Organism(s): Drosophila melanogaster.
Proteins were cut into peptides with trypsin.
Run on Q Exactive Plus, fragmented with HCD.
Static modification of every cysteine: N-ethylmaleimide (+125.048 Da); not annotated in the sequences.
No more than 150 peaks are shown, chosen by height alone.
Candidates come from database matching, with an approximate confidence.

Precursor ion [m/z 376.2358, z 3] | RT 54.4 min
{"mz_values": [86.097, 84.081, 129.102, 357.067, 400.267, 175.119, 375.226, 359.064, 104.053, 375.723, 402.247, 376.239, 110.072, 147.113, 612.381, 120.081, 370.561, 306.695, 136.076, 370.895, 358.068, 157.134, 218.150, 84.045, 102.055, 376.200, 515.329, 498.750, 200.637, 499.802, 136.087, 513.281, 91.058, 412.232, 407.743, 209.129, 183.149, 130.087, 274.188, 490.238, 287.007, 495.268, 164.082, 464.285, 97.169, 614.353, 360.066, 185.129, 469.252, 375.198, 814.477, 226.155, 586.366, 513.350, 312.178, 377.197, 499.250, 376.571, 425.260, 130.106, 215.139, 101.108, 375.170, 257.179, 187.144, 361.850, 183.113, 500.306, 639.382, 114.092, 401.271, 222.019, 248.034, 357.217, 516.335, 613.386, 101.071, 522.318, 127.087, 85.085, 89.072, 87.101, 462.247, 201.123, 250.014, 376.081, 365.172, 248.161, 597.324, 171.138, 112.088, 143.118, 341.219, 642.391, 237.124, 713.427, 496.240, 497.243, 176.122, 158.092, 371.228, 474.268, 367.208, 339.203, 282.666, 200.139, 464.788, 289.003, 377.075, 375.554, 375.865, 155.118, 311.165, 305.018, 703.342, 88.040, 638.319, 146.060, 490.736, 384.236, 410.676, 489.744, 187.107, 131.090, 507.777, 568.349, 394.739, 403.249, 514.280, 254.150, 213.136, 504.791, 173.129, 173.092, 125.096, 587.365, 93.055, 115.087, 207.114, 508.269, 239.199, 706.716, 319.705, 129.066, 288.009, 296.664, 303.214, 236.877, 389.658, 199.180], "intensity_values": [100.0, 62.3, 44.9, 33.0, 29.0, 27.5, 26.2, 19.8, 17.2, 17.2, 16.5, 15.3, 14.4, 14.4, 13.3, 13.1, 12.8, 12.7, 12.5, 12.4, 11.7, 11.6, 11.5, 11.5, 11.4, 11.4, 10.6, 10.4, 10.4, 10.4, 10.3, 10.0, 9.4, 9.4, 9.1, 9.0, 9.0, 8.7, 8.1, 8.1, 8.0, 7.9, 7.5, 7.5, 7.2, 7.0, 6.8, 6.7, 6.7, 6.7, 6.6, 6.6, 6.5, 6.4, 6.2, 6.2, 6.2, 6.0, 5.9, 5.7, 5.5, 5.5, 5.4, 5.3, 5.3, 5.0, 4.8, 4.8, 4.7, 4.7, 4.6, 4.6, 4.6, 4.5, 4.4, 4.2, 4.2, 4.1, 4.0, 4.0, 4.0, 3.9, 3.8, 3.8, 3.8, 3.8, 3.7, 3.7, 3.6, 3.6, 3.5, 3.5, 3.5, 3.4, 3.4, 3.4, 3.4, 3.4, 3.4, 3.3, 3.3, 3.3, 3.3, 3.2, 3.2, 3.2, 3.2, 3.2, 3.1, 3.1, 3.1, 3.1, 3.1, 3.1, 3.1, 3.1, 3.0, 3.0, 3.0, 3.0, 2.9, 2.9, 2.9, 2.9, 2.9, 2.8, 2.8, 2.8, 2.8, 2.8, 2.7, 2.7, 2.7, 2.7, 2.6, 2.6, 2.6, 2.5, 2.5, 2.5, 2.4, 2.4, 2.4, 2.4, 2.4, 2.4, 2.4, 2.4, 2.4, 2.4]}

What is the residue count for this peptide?
The peptide has 10 residues.

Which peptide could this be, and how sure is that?
KALTAELPKR (prob. 0.99)

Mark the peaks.
84.045 immonium E-H2O, 84.081 immonium K-NH3, 85.085 immonium K-NH3 isotope, 86.097 immonium L/I, 87.101 immonium L/I isotope, 101.108 a1, 102.055 immonium E, 112.088 immonium R-NH3, 158.092 y1-NH3, 175.119 y1, 176.122 y1 isotope, 183.113 b2-NH3, 200.139 b2, 200.637 y3++, 257.179 y4++, 303.214 y2, 357.217 y6++, 370.561 p-NH3+++, 370.895 p-NH3+++ isotope, 371.228 p-NH3+++ 2nd isotope, 376.239 p+++, 376.571 p+++ isotope, 400.267 y3, 401.271 y3 isotope, 407.743 y7++, 464.285 y8++, 464.788 y8++ isotope, 499.802 y9++, 500.306 y9++ isotope, 513.350 y4, 597.324 b6-NH3, 614.353 b6, 642.391 y5, 713.427 y6, 814.477 y7